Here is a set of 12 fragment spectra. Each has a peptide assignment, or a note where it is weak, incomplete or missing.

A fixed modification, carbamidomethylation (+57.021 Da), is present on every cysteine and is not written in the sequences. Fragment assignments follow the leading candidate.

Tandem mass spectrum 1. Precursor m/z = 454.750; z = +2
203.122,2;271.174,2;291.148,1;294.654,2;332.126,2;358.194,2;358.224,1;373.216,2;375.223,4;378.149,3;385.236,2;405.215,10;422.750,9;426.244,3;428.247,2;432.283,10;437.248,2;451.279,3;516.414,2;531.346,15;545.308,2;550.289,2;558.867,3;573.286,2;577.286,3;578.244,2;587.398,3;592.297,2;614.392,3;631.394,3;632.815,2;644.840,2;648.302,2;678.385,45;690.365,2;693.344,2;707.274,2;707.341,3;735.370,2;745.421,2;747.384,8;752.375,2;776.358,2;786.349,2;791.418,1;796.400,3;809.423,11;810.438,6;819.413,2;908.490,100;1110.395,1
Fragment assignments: 432.283 y3+ +AK(hib)K, 531.346 y4+ +V, 678.385 y5+ +M(ox), 809.423 y6+ +M, 405.215 y6++, 378.149 b3+ +VMM(ox), 745.421 y6-CH4SO+, 373.216 y6-CH4SO++, 203.122 a2+, 422.750 precursor-CH4SO++, 908.490 precursor+
Peptide: VMM(ox)VAK(hib)K
Conf.: 70%
Lower-ranked matches: VMM(ox)VAKK(hib), 15%
Neutral mass: 907.485 Da

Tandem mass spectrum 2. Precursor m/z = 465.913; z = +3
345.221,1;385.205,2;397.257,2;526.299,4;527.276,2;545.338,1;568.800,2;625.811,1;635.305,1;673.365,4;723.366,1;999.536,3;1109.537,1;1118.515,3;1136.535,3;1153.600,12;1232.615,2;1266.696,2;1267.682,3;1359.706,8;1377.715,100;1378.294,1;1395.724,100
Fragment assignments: 397.257 y3+ +HLK, 526.299 y4+ +E, 673.365 y5+ +F, 1153.600 y8+ +HEK(hib), 385.205 y8+++, 1266.696 y9+ +L, 723.366 b5+, 1136.535 b8+ +FEH, 1118.515 b8-H2O+, 1395.724 precursor+
Peptide: ELHEK(hib)FEHLK
Conf.: 35%
Lower-ranked matches: something unlisted, 65%
Neutral mass: 1394.717 Da

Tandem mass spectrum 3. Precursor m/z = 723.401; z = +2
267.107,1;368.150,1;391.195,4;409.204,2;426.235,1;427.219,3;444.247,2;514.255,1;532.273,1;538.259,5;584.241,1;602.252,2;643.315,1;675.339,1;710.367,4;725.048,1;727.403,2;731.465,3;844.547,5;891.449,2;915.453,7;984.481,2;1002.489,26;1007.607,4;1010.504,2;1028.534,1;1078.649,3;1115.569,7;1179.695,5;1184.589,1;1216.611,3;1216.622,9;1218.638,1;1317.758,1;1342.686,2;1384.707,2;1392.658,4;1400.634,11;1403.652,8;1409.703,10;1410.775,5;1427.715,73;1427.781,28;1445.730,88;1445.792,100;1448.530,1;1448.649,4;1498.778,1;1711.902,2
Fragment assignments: 731.465 y6+, 844.547 y7+ +L, 1007.607 y8+ +Y, 1078.649 y9+ +A, 1179.695 y10+ +T, 267.107 b2+ +EH, 368.150 b3+ +T, 602.252 b5+ +AY, 1028.534 b8+ +LIK(lac), 584.241 b5-H2O+, 1445.792 precursor+
Peptide: EHTAYLIK(lac)ALSK
Conf.: 35%
Lower-ranked matches: something unlisted, 65%
Neutral mass: 1444.787 Da

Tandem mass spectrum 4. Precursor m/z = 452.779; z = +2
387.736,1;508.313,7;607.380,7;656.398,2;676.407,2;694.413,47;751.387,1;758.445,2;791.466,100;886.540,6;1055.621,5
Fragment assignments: 508.313 y3+ +FK(hib)K, 607.380 y4+ +V, 694.413 y5+ +S, 791.466 y6+ +P, 758.445 b6+, 676.407 y5-H2O+
Peptide: LPSVFK(hib)K
Conf.: 90%
Cleavages seen: 5 of 6
Neutral mass: 903.543 Da

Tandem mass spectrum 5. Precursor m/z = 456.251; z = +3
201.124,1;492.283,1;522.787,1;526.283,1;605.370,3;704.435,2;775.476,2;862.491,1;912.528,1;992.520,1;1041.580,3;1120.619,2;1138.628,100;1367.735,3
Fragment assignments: 492.283 y3+ +K(hib)MK, 605.370 y4+ +L, 704.435 y5+ +V, 775.476 y6+ +A, 912.528 y7+ +H, 1041.580 y8+ +E, 1138.628 y9+ +P, 1120.619 y9-H2O+, 201.124 a2+
Peptide: DLPEHAVLK(hib)MK
Conf.: 85%
Lower-ranked matches: something unlisted, 15%
Cleavages seen: 7 of 10
Neutral mass: 1365.731 Da

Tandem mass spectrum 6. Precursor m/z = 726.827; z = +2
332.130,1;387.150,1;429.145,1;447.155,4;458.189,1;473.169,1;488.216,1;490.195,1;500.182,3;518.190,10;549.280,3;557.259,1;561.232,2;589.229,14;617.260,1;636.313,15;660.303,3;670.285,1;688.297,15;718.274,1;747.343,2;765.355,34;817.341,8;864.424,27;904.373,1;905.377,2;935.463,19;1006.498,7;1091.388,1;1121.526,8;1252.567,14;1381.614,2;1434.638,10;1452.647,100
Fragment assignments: 549.280 y3+ +CK(hib)R, 636.313 y4+ +S, 765.355 y5+ +E, 864.424 y6+ +V, 935.463 y7+ +A, 1006.498 y8+ +A, 1121.526 y9+ +D, 1252.567 y10+ +M, 1381.614 y11+ +E, 332.130 b3+ +AEM, 447.155 b4+ +D, 518.190 b5+ +A, 589.229 b6+ +A, 688.297 b7+ +V, 817.341 b8+ +E, 904.373 b9+ +S, 747.343 y5-H2O+, 429.145 b4-H2O+, 500.182 b5-H2O+, 670.285 b7-H2O+, 490.195 a5+, 561.232 a6+, 660.303 a7+, 1452.647 precursor+
Peptide: AEMDAAVESCK(hib)R
Conf.: 90%
Cleavages seen: 9 of 11
Neutral mass: 1451.639 Da

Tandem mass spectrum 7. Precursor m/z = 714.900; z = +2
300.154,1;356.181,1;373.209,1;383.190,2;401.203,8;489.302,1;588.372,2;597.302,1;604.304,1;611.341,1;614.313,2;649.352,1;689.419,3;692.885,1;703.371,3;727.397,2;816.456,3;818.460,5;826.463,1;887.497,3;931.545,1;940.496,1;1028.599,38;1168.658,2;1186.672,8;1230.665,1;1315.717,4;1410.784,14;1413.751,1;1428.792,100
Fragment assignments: 489.302 y3+ +QK(hib)K, 588.372 y4+ +V, 689.419 y5+ +T, 818.460 y6+ +E, 931.545 y7+ +L, 1028.599 y8+ +P, 1186.672 y10+ +GT, 1315.717 y11+ +E, 300.154 b3+ +IEG, 401.203 b4+ +T, 611.341 b6+ +PL, 940.496 b9+ +ETV, 1168.658 y10-H2O+, 649.352 y11-H2O++, 383.190 b4-H2O+, 373.209 a4+, 1428.792 precursor+
Peptide: IEGTPLETVQK(hib)K
Conf.: 90%
Cleavages seen: 9 of 11
Neutral mass: 1427.785 Da

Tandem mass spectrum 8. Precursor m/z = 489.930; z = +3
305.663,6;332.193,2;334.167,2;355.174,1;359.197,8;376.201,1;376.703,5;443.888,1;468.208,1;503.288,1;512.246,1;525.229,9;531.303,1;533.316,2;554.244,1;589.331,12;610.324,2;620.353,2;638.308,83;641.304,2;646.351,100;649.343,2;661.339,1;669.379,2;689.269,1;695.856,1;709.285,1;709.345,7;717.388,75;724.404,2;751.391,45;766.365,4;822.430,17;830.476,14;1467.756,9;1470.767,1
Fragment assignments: 332.193 y4+, 589.331 y6+ +GK(lac), 646.351 y7+ +G, 717.388 y8+ +A, 359.197 y8++, 830.476 y9+ +I, 525.229 b6+, 638.308 b7+ +I, 751.391 b8+ +I, 376.201 b8++, 822.430 b9+ +A, 661.339 b15++
Peptide: MGHAGAIIAGGK(lac)GGAK
Conf.: 40%
Lower-ranked matches: something unlisted, 60%
Neutral mass: 1466.768 Da

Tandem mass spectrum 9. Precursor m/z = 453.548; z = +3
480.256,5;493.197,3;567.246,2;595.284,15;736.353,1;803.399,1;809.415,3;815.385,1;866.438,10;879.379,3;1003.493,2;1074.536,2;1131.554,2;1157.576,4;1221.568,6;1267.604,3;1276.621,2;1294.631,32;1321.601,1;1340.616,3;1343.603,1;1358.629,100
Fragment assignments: 480.256 y4+, 595.284 y5+ +D, 809.415 y6+ +K(hib), 866.438 y7+ +G, 1003.493 y8+ +H, 1074.536 y9+ +A, 1221.568 y10+ +M(ox), 493.197 b4+, 879.379 b7+ +GK(hib)D, 1157.576 y10-CH4SO+, 815.385 b7-CH4SO+, 1358.629 precursor+
Peptide: HM(ox)AHGK(hib)DFASR
Conf.: 90%
Cleavages seen: 7 of 10
Neutral mass: 1357.622 Da

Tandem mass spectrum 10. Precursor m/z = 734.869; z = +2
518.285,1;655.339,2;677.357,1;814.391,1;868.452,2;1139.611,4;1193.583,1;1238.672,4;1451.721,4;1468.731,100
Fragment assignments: 518.285 y4+, 655.339 y5+ +H, 868.452 y7+ +NV, 1139.611 y9+ +GK(hib), 1238.672 y10+ +V, 677.357 y11++ +D, 814.391 b7+, 1193.583 b10+ +HEL, 1468.731 precursor+
Peptide: DDVGK(hib)NVHELEK
Conf.: 35%
Lower-ranked matches: something unlisted, 65%
Neutral mass: 1467.723 Da

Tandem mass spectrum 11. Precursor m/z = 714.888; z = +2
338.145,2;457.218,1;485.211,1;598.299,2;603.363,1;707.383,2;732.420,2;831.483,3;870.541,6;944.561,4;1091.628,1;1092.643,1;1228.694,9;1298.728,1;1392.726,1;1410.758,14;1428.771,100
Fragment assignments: 603.363 y4+, 732.420 y5+ +E, 831.483 y6+ +V, 944.561 y7+ +L, 1091.628 y8+ +F, 1228.694 y9+ +H, 338.145 b3+ +EAH, 485.211 b4+ +F, 598.299 b5+ +L, 457.218 a4+, 1428.771 precursor+
Peptide: EAHFLVEELK(hib)K
Conf.: 80%
Lower-ranked matches: EAHFLVEELKK(hib), 5%; something unlisted, 15%
Neutral mass: 1427.761 Da

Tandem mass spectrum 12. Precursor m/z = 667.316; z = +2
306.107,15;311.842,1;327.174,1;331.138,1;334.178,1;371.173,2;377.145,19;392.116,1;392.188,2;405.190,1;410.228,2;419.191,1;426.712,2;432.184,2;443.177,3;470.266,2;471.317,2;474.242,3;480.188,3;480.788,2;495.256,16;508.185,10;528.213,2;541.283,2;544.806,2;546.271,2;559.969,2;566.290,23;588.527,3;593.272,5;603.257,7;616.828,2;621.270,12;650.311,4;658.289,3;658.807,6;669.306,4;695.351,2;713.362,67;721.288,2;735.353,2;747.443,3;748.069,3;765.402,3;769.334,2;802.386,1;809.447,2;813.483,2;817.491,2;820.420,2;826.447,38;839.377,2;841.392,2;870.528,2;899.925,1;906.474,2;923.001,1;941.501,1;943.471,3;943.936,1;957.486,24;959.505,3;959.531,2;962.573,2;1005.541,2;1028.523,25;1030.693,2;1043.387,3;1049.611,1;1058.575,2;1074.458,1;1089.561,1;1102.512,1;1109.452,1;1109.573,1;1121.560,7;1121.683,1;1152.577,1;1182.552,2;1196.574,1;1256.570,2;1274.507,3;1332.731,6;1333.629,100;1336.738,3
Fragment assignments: 495.256 y5+, 566.290 y6+ +A, 713.362 y7+ +F, 826.447 y8+ +L, 957.486 y9+ +M, 1028.523 y10+ +A, 306.107 b2+ +SW(diox), 377.145 b3+ +A, 508.185 b4+ +M, 621.270 b5+ +L, 839.377 b7+ +FA, 334.178 y3-NH3+, 695.351 y7-H2O+, 603.257 b5-H2O+, 480.188 a4+, 593.272 a5+, 658.807 precursor-NH3++, 1333.629 precursor+
Peptide: SW(diox)AMLFASGGFK
Conf.: 90%
Cleavages seen: 6 of 11
Neutral mass: 1332.617 Da

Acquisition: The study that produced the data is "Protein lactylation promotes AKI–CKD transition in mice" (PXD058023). The specimen is from Mus musculus. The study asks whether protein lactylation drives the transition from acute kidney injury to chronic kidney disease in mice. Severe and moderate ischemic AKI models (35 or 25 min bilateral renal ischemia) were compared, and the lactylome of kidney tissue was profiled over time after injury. Digestion of the proteins employed trypsin. Data were collected on timsTOF Pro. Where isotope peaks gave a fragment's charge, it was converted to its singly charged m/z.